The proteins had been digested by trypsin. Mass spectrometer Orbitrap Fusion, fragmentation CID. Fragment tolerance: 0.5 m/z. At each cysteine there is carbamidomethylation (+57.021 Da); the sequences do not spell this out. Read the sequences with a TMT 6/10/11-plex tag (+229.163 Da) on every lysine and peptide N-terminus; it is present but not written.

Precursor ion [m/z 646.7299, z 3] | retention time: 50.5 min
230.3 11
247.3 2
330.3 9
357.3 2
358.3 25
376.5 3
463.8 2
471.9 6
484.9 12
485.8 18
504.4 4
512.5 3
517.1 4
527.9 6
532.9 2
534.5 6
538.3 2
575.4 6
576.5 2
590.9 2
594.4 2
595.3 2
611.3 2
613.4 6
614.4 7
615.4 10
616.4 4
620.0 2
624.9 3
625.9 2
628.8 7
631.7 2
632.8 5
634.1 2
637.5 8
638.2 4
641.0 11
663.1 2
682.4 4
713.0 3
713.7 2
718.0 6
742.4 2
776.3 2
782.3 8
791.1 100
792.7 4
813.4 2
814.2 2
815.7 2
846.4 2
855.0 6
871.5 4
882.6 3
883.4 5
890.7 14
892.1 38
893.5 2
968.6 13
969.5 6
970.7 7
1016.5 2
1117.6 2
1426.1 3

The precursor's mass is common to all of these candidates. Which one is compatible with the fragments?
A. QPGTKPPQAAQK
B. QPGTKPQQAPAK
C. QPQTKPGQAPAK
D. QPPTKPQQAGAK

A. How many b and y ions does each candidate match? 19 for A, 16 for B, 6 for C and 9 for D.

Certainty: very high, 99%
Identified fragments: 330.3 (a1), 358.3 (b1), 376.5 (y1), 484.9 (y7²⁺), 485.8 (b5²⁺), 504.4 (y2), 534.5 (b6²⁺), 575.4 (y3), 576.5 (y3 isotope), 613.4 (b4), 641.0 (prec-H2O³⁺), 682.4 (b9²⁺), 718.0 (b10²⁺), 782.3 (b11²⁺ or y11-H2O²⁺), 791.1 (y11²⁺), 871.5 (y6), 968.6 (y7), 969.5 (y7 isotope), 970.7 (b5)